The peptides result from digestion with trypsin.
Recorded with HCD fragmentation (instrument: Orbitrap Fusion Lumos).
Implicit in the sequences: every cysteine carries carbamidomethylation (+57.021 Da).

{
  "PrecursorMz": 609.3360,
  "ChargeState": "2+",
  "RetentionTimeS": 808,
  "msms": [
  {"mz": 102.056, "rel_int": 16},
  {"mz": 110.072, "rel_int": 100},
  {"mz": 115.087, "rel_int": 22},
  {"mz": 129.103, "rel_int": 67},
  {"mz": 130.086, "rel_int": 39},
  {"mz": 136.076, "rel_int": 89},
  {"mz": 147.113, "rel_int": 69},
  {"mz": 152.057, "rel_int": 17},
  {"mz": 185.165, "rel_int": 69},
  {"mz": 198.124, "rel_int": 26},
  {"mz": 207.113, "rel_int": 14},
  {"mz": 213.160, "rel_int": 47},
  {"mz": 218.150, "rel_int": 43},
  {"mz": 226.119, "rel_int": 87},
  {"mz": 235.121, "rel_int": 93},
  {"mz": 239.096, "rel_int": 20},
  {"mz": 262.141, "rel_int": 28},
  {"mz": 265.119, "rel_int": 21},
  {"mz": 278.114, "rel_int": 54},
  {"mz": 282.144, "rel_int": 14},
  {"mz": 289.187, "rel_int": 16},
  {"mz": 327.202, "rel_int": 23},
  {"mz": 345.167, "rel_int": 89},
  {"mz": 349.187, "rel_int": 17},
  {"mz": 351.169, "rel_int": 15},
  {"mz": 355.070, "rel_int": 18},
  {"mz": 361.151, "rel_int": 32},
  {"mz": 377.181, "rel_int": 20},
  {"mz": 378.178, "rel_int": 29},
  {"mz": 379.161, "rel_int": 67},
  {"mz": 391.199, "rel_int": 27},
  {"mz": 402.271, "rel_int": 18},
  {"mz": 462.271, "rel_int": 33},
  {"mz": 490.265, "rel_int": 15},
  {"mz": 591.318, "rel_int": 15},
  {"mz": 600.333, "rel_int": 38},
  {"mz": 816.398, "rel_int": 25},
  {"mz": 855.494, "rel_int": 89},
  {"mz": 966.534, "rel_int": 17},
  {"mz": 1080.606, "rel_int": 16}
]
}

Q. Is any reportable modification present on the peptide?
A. The answer is no.

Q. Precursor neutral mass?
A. Subtract 1.00728 from the m/z and multiply the result by 2: 1216.657 Da.

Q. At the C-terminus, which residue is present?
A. K, lysine.

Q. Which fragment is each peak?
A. 102.056 is immonium E, 110.072 is immonium H, 129.103 is y1-H2O, 130.086 is y1-NH3, 147.113 is y1, 198.124 is internal PQ-CO, 218.150 is y2, 226.119 is internal PQ, 235.121 is b2, 289.187 is y3, 345.167 is b3-H2O, 402.271 is y4, 600.333 is precursor-H2O++, 816.398 is b8, 855.494 is y9, 966.534 is y10-NH3, 1080.606 is y11

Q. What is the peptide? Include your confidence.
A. HPQPGAVELAAK - near certain, 99%